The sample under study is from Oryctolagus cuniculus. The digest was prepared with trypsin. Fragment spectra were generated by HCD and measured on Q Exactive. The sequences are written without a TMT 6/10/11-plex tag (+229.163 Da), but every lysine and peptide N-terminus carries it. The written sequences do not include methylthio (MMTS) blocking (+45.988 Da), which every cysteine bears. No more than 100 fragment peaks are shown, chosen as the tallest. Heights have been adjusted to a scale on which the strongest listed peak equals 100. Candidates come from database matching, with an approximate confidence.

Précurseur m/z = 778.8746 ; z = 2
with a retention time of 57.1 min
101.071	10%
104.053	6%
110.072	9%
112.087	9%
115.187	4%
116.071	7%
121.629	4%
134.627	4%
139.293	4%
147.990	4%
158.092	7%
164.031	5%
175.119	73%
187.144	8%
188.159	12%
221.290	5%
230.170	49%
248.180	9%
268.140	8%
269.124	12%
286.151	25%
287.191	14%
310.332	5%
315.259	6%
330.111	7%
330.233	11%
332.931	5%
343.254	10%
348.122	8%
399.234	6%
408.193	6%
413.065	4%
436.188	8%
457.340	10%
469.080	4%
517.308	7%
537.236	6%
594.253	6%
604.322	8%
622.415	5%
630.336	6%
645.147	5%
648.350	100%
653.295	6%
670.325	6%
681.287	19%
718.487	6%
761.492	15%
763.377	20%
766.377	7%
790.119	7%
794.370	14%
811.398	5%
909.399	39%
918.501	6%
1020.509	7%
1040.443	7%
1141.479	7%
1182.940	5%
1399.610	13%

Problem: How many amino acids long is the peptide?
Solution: It has 12 residues.

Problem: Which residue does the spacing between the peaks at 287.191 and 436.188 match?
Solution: Observed 148.997, residue mass 148.997, matched to cysteine (C) with methylthio (MMTS) blocking.

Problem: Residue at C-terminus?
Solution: Arginine, symbol R.

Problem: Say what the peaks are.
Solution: 175.119 [y_1+ +R] | 517.308 [y_4+ +TLQ] | 648.350 [y_5+ +M] | 763.377 [y_6+ +N[Deamidated]] | 1020.509 [y_9+ +GSL] | 287.191 [b_1+ +G] | 436.188 [b_2+ +C] | 537.236 [b_3+ +T] | 594.253 [b_4+ +G] | 681.287 [b_5+ +S] | 794.370 [b_6+ +L] | 909.399 [b_7+ +N[Deamidated]] | 1040.443 [b_8+ +M] | 1141.479 [b_9+ +T] | 158.092 [y_1-NH3+] | 286.151 [y_2-NH3+] | 399.234 [y_3-NH3+] | 630.336 [y_5-H2O+] | 408.193 [a_2+] | 653.295 [a_5+] | 766.377 [a_6+] | 330.111 [int. N[Deamidated]MT-H2O] | 348.122 [int. N[Deamidated]MT] | 101.071 [immonium Q] | 104.053 [immonium M] | 112.087 [immonium R-NH3] | 230.170 [tag ion]

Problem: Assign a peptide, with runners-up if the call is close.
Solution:
1. GCTGSLN[Deamidated]MTLQR	very high

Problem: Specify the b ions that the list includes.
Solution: b1, b2, b3, b4, b5, b6, b7, b8 and b9.

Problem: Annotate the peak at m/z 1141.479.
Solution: The m/z 1141.479 peak is b_9+, meaning the first 9 residues (GCTGSLNMT), charge 1+.

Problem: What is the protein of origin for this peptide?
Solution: PDZ and LIM domain 5 (PDLIM5, A0A5F9CH65), residues 130 to 141.

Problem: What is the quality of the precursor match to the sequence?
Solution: Theoretical m/z = 778.8753, thus error = -0.8 ppm.